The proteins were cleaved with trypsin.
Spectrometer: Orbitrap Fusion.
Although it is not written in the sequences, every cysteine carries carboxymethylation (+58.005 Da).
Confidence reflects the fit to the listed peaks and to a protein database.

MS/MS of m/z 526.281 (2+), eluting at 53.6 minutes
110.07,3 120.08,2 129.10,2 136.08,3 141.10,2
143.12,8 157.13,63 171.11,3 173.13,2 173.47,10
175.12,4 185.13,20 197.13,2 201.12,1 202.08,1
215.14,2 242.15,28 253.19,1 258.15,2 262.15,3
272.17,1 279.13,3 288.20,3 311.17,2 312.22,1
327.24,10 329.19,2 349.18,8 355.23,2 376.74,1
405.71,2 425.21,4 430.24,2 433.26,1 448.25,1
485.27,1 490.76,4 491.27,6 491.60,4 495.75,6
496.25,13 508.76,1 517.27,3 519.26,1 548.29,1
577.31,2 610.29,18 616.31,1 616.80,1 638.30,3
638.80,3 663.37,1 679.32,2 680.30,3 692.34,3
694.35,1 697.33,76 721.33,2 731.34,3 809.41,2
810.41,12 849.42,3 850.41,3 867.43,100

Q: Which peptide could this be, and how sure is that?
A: ALGLSNFSSR 99%

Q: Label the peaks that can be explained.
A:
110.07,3[?] 120.08,2[immonium F] 129.10,2[?] 136.08,3[?] 141.10,2[?]
143.12,8[internal LG-CO] 157.13,63[a2] 171.11,3[internal LG] 173.13,2[internal LS-CO] 173.47,10[?]
175.12,4[y1] 185.13,20[b2] 197.13,2[?] 201.12,1[internal LS] 202.08,1[internal SN]
215.14,2[?] 242.15,28[b3] 253.19,1[?] 258.15,2[internal GLS] 262.15,3[y2]
272.17,1[?] 279.13,3[?] 288.20,3[?] 311.17,2[?] 312.22,1[?]
327.24,10[a4] 329.19,2[?] 349.18,8[y3] 355.23,2[b4] 376.74,1[?]
405.71,2[y7²⁺] 425.21,4[y8-H2O²⁺] 430.24,2[?] 433.26,1[?] 448.25,1[?]
485.27,1[?] 490.76,4[y9²⁺] 491.27,6[?] 491.60,4[?] 495.75,6[?]
496.25,13[y4] 508.76,1[?] 517.27,3[parent-H2O²⁺] 519.26,1[?] 548.29,1[?]
577.31,2[?] 610.29,18[y5] 616.31,1[?] 616.80,1[?] 638.30,3[?]
638.80,3[?] 663.37,1[?] 679.32,2[y6-H2O] 680.30,3[y6-NH3] 692.34,3[?]
694.35,1[?] 697.33,76[y6] 721.33,2[?] 731.34,3[?] 809.41,2[?]
810.41,12[y7] 849.42,3[y8-H2O] 850.41,3[y8-NH3] 867.43,100[y8]

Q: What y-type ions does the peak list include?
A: y1, y2, y3, y4, y5, y6, y7, y8 and y9.

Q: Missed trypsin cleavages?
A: None present.